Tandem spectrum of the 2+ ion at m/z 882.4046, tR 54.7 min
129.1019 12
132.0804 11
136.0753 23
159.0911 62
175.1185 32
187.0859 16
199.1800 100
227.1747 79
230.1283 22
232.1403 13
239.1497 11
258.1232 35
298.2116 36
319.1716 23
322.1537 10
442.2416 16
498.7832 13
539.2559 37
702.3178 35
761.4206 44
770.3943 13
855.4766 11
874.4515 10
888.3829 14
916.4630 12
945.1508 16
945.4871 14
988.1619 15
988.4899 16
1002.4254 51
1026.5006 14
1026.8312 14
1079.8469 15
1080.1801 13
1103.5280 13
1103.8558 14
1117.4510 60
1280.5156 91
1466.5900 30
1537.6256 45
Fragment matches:
y1: 175.12
y2: 232.14
y3: 319.17
y5: 539.26
y6: 702.32
y7: 888.38
y8: 1002.43
y9: 1117.45
y10: 1280.52
y11: 1466.59
y12: 1537.63
b2: 227.17
b3: 298.21
a2: 199.18
internal AW-CO: 230.13
internal AW: 258.12
imm. Y: 136.08
imm. W: 159.09
Candidate peptides:
- LIAWYDNE(cam)YGYSGR, high, 90%
Modifications: carbamidomethylation on E8
Molecular formula: C81H110N20O25
Mass error: -0.3 ppm
Intensity explained: 71%
Source protein: Glyceraldehyde-3-phosphate dehydrogenase (GapC1, Q9M7R4)
Species: Phaeodactylum tricornutum
Neutral mass: 1762.795 Da

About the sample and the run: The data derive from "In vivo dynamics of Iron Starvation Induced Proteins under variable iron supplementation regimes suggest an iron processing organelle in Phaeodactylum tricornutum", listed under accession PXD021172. The sample comes from Phaeodactylum tricornutum. Recorded for this sample: material: cells. The digesting enzyme was trypsin. MS/MS acquired on Q Exactive Plus.